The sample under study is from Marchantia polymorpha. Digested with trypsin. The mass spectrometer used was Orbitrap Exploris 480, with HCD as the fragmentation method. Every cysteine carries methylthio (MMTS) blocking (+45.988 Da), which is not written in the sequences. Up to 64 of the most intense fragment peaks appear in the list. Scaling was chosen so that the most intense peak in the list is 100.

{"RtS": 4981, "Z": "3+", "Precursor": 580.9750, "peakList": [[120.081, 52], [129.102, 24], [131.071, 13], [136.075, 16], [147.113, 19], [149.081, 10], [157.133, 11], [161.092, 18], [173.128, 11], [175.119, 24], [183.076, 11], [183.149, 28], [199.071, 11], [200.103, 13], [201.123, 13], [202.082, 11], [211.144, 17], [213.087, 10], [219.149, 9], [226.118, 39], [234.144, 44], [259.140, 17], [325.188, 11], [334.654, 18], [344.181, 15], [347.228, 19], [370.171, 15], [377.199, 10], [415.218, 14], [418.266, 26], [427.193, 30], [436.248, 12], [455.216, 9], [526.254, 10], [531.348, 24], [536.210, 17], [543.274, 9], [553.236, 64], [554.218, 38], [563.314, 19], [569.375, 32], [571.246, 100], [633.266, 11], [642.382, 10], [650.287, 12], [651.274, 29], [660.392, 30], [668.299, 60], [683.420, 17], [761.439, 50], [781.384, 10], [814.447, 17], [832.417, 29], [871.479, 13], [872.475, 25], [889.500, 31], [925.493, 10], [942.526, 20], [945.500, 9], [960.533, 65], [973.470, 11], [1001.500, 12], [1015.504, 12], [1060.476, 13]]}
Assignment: SGPQSNPLAQTELALSK
Confidence in the match: almost certain, 99%
Other possibilities: n/a
Intensity explained: 66%
Source protein: Remorin C-terminal domain-containing protein (AXG93_4332s1040, A0A176W2E2)
Observed mass: 1739.903 Da
Order not shown by the fragments: S1-Q4, S5-N6
Fragment matches:
129.102 y1-H2O
147.113 y1
183.149 internal-PL-CO
200.103 internal-AQ
201.123 y4-NH3^2+
202.082 internal-SN
211.144 internal-PL
226.118 internal-PQ
234.144 y2
325.188 internal-NPL
344.181 internal-TEL
347.228 y3
370.171 b4
415.218 internal-TELA
418.266 y4
427.193 internal-PQSN
436.248 y8-H2O^2+
531.348 y5
553.236 b6-H2O
554.218 b6-NH3
571.246 b6
642.382 y6-H2O
650.287 b7-H2O
651.274 b7-NH3
660.392 y6
668.299 b7
761.439 y7
781.384 b8
871.479 y8-H2O
872.475 y8-NH3
889.500 y8
942.526 y9-H2O
960.533 y9